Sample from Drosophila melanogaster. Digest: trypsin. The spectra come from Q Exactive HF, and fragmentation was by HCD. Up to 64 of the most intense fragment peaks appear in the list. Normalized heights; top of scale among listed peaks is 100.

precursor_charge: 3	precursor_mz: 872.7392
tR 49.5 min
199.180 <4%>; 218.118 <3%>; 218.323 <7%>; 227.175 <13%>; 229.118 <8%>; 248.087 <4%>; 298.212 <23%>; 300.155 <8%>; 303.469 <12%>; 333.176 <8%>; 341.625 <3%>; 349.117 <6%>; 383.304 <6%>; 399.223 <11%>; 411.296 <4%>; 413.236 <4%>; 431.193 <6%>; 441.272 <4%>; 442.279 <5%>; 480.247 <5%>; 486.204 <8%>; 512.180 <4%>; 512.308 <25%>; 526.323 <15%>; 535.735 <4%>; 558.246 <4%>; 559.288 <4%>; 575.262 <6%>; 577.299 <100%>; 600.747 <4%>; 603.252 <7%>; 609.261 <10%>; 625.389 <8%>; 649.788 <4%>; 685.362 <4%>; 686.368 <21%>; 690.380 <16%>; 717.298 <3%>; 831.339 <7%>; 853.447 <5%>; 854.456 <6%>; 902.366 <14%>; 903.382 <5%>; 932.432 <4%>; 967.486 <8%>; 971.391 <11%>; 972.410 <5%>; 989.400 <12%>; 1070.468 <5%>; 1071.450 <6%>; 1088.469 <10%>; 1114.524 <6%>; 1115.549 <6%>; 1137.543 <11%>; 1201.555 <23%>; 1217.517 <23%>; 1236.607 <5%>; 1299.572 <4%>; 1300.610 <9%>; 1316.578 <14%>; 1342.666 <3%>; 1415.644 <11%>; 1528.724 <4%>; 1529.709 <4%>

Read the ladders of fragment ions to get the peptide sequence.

From precursor m/z 872.7392 and charge 3+, the neutral mass comes to 2615.196 Da.

y-ion series, C-terminus onward, starting at 19.018 (water plus a proton):
y? 333.176: +314.158 = a gap, perhaps K + W
y? 480.247: +147.071 = F
y? 577.299: +97.052 = P
y? 690.380: +113.081 = L/I
y? 853.447: +163.067 = Y
y? 967.486: +114.039 = N
y? 1114.524: +147.038 = M(+15.99)
y? 1201.555: +87.031 = S
y? 1300.610: +99.055 = V
y? 1528.724: +228.114 = a gap, perhaps D + L/I, or E + V
Mass difference, last y ion to MH+: 1087.48 = a gap that this step does not resolve

b series, N-terminal residue first, counted from a proton (1.007):
b? 603.252: +602.245 = a gap that this step does not resolve
b? 717.298: +114.046 = N
b? 831.339: +114.041 = N
b? 902.366: +71.027 = A
b? 989.400: +87.034 = S
b? 1088.469: +99.069 = V
b? 1217.517: +129.048 = E
b? 1316.578: +99.061 = V
b? 1415.644: +99.066 = V

Putting the steps together: [gap 602.245]NNASVEVVSM[Oxidation]NYLPF[gap 314.158]. This is not a full sequence. Leu and Ile weigh the same, so both are written L.

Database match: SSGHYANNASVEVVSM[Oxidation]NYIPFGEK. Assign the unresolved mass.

602.245 Da is SSGHYA, whose residues add up to 602.245.
314.158 Da is GEK, whose residues add up to 314.159.
The peptide's calculated mass is 2615.196 Da.

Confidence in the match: 0.99
Fragment annotation: y3 at 333.176, y4 at 480.247, y5 at 577.299, y6 at 690.380, y7 at 853.447, y8 at 967.486, y9 at 1114.524, y10 at 1201.555, y11 at 1300.610, y13 at 1528.724, b6 at 603.252, b7 at 717.298, b8 at 831.339, b9 at 902.366, b10 at 989.400, b11 at 1088.469, b12 at 1217.517, b12++ at 609.261, b13 at 1316.578, b14 at 1415.644, y5-H2O at 559.288, y20-H2O++ at 1115.549, b10-H2O at 971.391, b10-H2O++ at 486.204, b11-H2O at 1070.468, b11-NH3 at 1071.450, b11-H2O++ at 535.735, b12-NH3++ at 600.747, b13-NH3 at 1299.572, b13-H2O++ at 649.788, VE internal at 229.118, SM[Oxidation]N internal at 349.117, PFGE internal at 431.193, SM[Oxidation]NY internal at 512.180